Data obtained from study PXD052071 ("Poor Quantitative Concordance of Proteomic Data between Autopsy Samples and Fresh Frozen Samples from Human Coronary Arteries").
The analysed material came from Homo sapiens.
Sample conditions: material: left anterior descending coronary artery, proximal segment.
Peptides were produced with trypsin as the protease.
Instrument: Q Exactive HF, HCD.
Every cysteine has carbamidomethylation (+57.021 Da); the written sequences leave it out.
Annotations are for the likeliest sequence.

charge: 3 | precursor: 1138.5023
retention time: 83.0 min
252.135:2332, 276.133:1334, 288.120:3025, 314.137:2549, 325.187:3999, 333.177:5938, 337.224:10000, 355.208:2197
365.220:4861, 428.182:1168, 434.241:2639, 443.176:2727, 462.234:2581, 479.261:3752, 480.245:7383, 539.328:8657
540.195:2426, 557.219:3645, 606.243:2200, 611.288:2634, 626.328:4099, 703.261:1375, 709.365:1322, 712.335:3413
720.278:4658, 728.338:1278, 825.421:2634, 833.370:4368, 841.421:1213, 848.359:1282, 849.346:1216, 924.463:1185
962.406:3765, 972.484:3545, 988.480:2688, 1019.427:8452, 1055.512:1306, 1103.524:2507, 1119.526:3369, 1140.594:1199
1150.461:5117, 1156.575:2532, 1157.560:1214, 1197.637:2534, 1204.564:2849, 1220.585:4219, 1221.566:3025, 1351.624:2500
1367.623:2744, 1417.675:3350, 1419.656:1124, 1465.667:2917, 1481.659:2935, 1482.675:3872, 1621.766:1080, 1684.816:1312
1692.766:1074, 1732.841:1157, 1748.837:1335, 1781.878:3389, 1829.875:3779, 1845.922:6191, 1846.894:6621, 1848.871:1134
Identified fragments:
int. PGP 252.135
int. SEA 288.120
int. PIN 325.187
y3 333.177
int. PGPI 365.220
b4 428.182
int. PTDE 443.176
y4-18 462.234
int. PGPIN 479.261
y4 480.245
b5-17 540.195
b5 557.219
int. PTDEY 606.243
y5 611.288
int. PGPINF 626.328
b6-17 703.261
y6 712.335
b6 720.278
y7 825.421
b7 833.370
b8 962.406
y8 972.484
b9 1019.427
y9 1103.524
b10 1150.461
y10 1204.564
y11 1351.624
y12 1465.667
y15 1732.841
y16 1829.875
Putative peptide: NPTDEYLEGMM[Oxidation]SEAPGPINFTMFLTMFGEK (confidence 0.65); NPTDEYLEGMMSEAPGPINFTM[Oxidation]FLTMFGEK (confidence 0.20); NPTDEYLEGM[Oxidation]MSEAPGPINFTMFLTMFGEK (confidence 0.10)
These differ only in where the modification sits.
From protein: Myosin regulatory light polypeptide 9 (MYL9, P24844)
Protein positions: 64-93
Protein's organism: Homo sapiens
Precursor neutral mass: 3412.485 Da